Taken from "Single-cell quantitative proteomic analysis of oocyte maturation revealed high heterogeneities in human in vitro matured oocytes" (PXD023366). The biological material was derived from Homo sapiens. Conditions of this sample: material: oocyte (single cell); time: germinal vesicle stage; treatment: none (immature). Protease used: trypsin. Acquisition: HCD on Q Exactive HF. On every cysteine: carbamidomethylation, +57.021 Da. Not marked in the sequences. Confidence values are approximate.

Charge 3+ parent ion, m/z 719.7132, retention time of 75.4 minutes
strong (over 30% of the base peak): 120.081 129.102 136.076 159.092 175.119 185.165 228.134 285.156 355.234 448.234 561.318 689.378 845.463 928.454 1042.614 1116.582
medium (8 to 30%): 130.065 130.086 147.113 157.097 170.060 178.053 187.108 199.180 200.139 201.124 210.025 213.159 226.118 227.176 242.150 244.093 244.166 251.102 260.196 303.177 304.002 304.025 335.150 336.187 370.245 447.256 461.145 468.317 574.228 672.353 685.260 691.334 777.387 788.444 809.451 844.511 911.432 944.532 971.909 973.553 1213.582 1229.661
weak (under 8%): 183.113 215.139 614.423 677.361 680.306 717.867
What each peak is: 175.119 = y1 +R, 335.150 = y2 +C, 448.234 = y3 +L, 561.318 = y4 +L, 689.378 = y5 +Q, 788.444 = y6 +V, 845.463 = y7 +G, 944.532 = y8 +V, 1116.582 = y10 +GD, 1229.661 = y11 +I, 227.176 = b2 +IL, 355.234 = b3 +Q, 468.317 = b4 +I, 928.454 = b8, 1213.582 = b11 +IGD, 672.353 = y5-NH3, 911.432 = b8-NH3, 199.180 = a2, 129.102 = internal VG-CO, 157.097 = internal VG, 200.139 = internal VQ-CO, 228.134 = internal VQ, 242.150 = internal LQ, 244.093 = internal NE, 285.156 = internal GVQ, 461.145 = internal GCNE
Assignment: ILQIGCNEIGDVGVQLLCR
Posterior probability: 99%
Modified residues: only the fixed ones
Elemental formula: C91H157N27O29S2
Mass error: +4.4 ppm
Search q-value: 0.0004
Protein: NACHT, LRR and PYD domains-containing protein 4 (NLRP4, Q96MN2)
Position in protein: 868-886
Neutral mass: 2156.118 Da